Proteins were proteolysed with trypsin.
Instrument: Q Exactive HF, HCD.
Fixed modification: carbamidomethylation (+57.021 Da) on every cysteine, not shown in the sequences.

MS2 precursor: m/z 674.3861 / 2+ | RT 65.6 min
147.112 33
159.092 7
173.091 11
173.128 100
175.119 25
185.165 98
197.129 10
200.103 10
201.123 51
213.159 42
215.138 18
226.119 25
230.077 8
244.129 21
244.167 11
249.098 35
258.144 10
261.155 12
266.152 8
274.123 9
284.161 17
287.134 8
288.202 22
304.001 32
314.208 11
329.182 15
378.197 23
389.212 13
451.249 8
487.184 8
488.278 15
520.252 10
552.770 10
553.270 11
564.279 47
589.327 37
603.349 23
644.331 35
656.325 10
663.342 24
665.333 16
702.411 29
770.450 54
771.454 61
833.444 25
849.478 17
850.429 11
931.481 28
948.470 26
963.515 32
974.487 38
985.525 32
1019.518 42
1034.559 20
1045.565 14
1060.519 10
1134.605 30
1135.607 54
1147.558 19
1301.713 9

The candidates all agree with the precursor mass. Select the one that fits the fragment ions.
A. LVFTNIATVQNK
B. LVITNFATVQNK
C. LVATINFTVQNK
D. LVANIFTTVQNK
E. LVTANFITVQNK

LVTANFITVQNK, option E.

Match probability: 99%
Fragment ions:
147.112  y1
261.155  y2
389.212  y3
488.278  y4
589.327  y5
702.411  y6
849.478  y7
963.515  y8
1034.559  y9
1135.607  y10
213.159  b2
314.208  b3
244.129  y2-NH3
185.165  a2
287.134  internal TAN
Apparently also in the isolation window: SIQADGLVWGSSK (2+, m/z 674.35): b2 201.123, b3 329.182, y4 378.197, y5 564.279, y6 663.342, y8 833.444, y9 948.470, y10 1019.518